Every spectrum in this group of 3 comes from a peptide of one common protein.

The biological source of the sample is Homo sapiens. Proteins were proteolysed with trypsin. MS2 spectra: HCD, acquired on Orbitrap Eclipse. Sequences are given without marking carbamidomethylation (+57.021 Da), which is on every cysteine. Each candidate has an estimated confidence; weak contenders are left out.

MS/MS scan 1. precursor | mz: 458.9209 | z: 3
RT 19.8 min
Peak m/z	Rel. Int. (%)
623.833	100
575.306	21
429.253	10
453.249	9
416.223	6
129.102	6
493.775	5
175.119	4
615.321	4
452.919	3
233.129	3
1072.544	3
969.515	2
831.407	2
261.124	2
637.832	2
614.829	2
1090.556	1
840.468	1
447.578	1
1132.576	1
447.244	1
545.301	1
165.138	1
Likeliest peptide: KPYEGRVEIQR - 99%
Fragment assignments: {"y1+": 175.119, "y4+": 545.301, "y7++": 429.253, "y8++": 493.775, "y9++": 575.306, "y10++": 623.833, "y10+++": 416.223, "y7-NH3+": 840.468, "y8-NH3+": 969.515, "y9-NH3+": 1132.576, "y10-H2O++": 614.829, "y10-NH3++": 615.321, "prec-H2O+++": 452.919, "prec-NH3+++": 453.249, "internal PY-CO": 233.129, "internal PY": 261.124}

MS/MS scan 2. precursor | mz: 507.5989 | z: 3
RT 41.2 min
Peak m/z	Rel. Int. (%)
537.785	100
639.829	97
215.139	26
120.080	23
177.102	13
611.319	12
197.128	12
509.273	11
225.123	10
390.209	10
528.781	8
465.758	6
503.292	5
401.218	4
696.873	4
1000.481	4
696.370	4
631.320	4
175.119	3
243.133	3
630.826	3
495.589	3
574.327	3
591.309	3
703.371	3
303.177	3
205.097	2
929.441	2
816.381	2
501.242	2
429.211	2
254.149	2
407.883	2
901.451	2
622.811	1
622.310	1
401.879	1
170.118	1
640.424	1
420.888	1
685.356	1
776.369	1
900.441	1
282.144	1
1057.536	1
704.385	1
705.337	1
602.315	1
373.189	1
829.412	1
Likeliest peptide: ELGFGSAREALSGAR - 99%
Fragment assignments: {"y1+": 175.119, "y3+": 303.177, "y4+": 390.209, "y5+": 503.292, "y6+": 574.327, "y7+": 703.371, "y9++": 465.758, "y10++": 509.273, "y11++": 537.785, "y12++": 611.319, "y12+++": 407.883, "y13++": 639.829, "y14++": 696.370, "b2+": 243.133, "y7-H2O+": 685.356, "y11-NH3+": 1057.536, "y11-H2O++": 528.781, "y12-H2O++": 602.315, "y13-H2O++": 630.826, "y13-NH3++": 631.320, "b2-H2O+": 225.123, "b3-H2O+": 282.144, "b4-H2O+": 429.211, "b9-H2O+": 929.441, "b10-H2O+": 1000.481, "a2+": 215.139, "internal GF-CO": 177.102, "internal GF": 205.097, "F immonium": 120.080, "y14++ 13C": 696.873}

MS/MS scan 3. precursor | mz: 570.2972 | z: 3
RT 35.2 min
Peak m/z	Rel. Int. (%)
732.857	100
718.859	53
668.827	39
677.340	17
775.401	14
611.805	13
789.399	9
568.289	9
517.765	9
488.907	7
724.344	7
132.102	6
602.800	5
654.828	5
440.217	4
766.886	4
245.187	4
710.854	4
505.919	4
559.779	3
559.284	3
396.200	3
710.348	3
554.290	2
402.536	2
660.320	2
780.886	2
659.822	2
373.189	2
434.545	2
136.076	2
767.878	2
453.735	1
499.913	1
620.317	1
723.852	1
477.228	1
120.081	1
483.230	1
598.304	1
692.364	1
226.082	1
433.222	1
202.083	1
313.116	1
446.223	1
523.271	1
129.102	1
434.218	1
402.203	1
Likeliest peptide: RFERYPGQTSNQII - 99%
Fragment assignments: {"y1+": 132.102, "y2+": 245.187, "b3+": 433.222, "b7++": 453.735, "b8++": 517.765, "b9++": 568.289, "b10++": 611.805, "b11++": 668.827, "b12++": 732.857, "b13++": 789.399, "b9-H2O++": 559.284, "b9-NH3++": 559.779, "b10-H2O++": 602.800, "b11-H2O++": 659.822, "b11-NH3++": 660.320, "b12-H2O++": 723.852, "b12-NH3++": 724.344, "b13-NH3++": 780.886, "internal SN": 202.083, "F immonium": 120.081, "Y immonium": 136.076}

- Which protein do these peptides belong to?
  Lysyl oxidase homolog 3 (LOXL3, P58215).

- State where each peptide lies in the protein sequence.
  KPYEGRVEIQR (52-62), ELGFGSAREALSGAR (347-361), RFERYPGQTSNQII (740-753).

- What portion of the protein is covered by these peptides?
  40 of 753 residues; coverage 5%.